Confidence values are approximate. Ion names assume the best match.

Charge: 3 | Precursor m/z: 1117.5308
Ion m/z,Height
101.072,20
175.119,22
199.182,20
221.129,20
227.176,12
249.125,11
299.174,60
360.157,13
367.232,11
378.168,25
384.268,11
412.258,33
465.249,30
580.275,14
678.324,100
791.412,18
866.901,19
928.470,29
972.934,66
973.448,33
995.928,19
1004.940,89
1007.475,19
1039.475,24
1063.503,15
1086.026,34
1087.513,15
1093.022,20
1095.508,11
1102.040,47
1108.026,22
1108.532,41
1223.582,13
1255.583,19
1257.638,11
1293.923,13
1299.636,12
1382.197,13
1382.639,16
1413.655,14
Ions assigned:
678.324  y5
299.174  b3
412.258  b4
928.470  y7
378.168  internal TEF
1039.475  y17²⁺
175.119  y1
101.072  Imm-Q
1007.475  y17-CH4SO²⁺
791.412  y6
360.157  internal TEF-H2O
1257.638  y10
Candidates:
1. LGQLITEFDQQPEENGM[Oxidation]FTEVHLPNYER: high, 90%
Modifications: oxidation on M17; Precursor mass error: +4.3 ppm; Intensity explained: 36%; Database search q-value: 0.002; Stretches of unproven order: L1-Q3, I5-Q11, P12-F18, T19-V21, P24-E27

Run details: Organism of origin: Saccharomyces cerevisiae. The sample: material: mitochondria; genotype: fmp40 deletion; method: Orbitrap Exploris 480, DDA positive mode. Cleavage enzyme: trypsin. These are HCD spectra.